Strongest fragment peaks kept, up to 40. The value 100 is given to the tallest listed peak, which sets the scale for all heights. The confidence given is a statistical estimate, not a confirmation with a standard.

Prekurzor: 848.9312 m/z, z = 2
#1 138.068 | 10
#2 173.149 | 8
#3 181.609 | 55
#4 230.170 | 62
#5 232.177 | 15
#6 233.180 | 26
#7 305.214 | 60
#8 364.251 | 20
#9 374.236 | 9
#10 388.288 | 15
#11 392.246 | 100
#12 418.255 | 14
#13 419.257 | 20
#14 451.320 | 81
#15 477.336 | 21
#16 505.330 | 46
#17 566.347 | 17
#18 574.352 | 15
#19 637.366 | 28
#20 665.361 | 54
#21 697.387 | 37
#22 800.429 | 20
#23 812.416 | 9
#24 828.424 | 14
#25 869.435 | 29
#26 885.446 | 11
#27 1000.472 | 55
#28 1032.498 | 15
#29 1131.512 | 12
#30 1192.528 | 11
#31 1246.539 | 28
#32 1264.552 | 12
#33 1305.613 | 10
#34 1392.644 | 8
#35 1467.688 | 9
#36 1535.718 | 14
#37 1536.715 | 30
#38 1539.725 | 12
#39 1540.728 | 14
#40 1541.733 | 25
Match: [TMTpro]-SLC[Carbamidomethyl]YGDMDK[TMTpro]
Est. probability: 0.99
Mods: a TMTpro tag on the N-terminus, carbamidomethylation on C3 and a TMTpro tag on K9
Elemental formula: C60[13C]14H119N13[15N]4O23S2
Calculated monoisotopic mass: 1695.8457 Da
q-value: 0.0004
Species: Homo sapiens
Neutral mass: 1695.848 Da
Peptide ends: one end was not made by the enzyme
Order not fixed by the main ion series: none
Fragment matches:
mz,ion
305.21,tag ion
364.25,a1
392.25,b1
451.32,y1
477.34,a2
505.33,b2
566.35,y2
637.37,a3
665.36,b3
697.39,y3
800.43,a4
812.42,y4
828.42,b4
869.44,y5
885.45,b5
1000.47,b6
1032.50,y6
1131.51,b7
1192.53,y7
1246.54,b8
1305.61,y8

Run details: Sample: Homo sapiens. The sample: material: Merkel cell carcinoma cells. The protein sample was treated with trypsin for digestion. Recorded with HCD fragmentation (instrument: Orbitrap Eclipse).